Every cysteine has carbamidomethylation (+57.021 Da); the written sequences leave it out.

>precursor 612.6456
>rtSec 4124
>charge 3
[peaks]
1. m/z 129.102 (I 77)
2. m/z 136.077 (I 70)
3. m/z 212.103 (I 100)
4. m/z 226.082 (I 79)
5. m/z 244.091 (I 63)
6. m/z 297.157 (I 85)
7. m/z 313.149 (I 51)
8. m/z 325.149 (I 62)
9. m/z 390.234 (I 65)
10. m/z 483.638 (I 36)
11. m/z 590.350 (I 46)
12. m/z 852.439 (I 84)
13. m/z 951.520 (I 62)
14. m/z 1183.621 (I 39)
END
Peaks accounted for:
390.234  y3
590.350  y5
852.439  y7
951.520  y8
1183.621  y10
244.091  b2
129.102  y1-H2O
226.082  b2-H2O
325.149  b3-H2O
212.103  int PN
313.149  int PNT
Suggested sequence: ENVVPNTMVFDSIKDK
Estimated confidence: 90%
Modified residues: none; Molecular formula: C80H130N20O27S; Theoretical neutral mass: 1834.9135 Da; Mass error: +0.8 ppm; Explained intensity: 79%; From protein: Ribonucleoside-diphosphate reductase (nrdE, A0A0H2ZNG8); Location: 41-56; Precursor neutral mass: 1834.915 Da; Stretches of unproven order: E1-N2, V3-N6, T7-M8, F10-D11, S12-I13, K14-K16

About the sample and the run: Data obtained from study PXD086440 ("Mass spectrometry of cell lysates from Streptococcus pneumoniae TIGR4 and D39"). Species in the dataset: Streptococcus pneumoniae TIGR4 and Streptococcus pneumoniae D39. Experimental condition: strain: TIGR4; genotype: wild type; material: cell lysate; extract: size-exclusion fractions 4-5, >10 kDa, SDS-PAGE band. The protease used was trypsin. The experiment used Q Exactive HF as its mass spectrometer.